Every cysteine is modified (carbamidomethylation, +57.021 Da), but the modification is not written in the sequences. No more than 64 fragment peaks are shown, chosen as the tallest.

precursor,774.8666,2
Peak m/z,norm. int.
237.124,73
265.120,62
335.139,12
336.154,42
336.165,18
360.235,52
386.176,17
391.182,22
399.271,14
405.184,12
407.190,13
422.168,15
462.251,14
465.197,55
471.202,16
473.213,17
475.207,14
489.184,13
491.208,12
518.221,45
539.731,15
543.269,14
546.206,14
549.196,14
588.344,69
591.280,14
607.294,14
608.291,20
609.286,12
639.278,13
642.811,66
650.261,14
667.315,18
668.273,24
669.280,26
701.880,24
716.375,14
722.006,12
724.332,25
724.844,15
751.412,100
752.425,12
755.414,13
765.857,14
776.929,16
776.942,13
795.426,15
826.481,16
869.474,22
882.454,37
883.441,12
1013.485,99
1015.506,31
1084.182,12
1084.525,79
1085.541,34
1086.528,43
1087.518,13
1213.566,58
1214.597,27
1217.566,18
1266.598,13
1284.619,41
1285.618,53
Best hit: TYAEAMMYLDGKR
ID confidence: 99%
Other possibilities: none found
Modified residues: none | Formula: C67H105N17O21S2 | Calculated monoisotopic mass: 1547.7112 Da | Cleavages seen: 9 of 12 | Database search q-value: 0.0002 | Neutral mass: 1547.719 Da
Matched peaks: a2 = 237.124; b2 = 265.120; b3 = 336.154; y3 = 360.235; b4 = 465.197; b5-H2O = 518.221; y5 = 588.344; y10++ = 607.294; y11++ = 642.811; y12++ = 724.332; y6 = 751.412; prec-H2O++ = 765.857; y7 = 882.454; y8 = 1013.485; y9 = 1084.525; y10 = 1213.566; y11-H2O = 1266.598; y11 = 1284.619; y11 isotope = 1285.618

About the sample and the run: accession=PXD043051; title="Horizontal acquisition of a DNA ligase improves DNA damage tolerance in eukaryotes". Biological source: Adineta vaga. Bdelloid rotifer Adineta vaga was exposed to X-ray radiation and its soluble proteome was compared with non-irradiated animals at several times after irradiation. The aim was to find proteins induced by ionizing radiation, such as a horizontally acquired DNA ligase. Experimental condition: material: whole animal soluble protein extract. The sample was digested using trypsin. These spectra were measured on timsTOF Pro.